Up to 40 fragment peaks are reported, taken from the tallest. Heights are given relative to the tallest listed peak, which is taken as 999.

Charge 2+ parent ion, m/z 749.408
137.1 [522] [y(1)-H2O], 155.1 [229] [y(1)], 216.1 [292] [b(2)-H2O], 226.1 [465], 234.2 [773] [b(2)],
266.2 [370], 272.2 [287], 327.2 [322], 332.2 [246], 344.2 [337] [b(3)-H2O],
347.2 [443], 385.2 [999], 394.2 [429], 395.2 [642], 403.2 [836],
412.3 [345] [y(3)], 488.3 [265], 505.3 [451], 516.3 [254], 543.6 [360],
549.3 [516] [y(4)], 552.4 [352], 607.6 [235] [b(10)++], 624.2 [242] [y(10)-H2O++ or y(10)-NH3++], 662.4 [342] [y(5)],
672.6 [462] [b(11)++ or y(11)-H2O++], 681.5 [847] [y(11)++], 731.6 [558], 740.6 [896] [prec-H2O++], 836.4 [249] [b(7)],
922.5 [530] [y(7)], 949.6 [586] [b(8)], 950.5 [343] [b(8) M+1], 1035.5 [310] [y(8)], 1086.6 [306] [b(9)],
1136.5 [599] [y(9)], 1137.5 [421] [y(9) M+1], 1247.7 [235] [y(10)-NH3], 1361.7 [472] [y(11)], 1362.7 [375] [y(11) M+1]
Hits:
* K[Label:13C(6)15N(2)]PQTLMELHQEK[Label:13C(6)15N(2)] (confident)
PTMs: a heavy SILAC label on K1 and a heavy SILAC label on K12; Calculated monoisotopic mass: 1496.7992 Da; Share of listed intensity explained: 59%; Bond coverage: 10 of 11; Species: Homo sapiens

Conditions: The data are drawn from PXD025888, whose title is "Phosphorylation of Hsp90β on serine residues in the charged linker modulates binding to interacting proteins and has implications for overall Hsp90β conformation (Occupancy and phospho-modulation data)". Organism: Homo sapiens. Analysis was carried out on Orbitrap Fusion. Fragment m/z values are accurate only to about 0.5.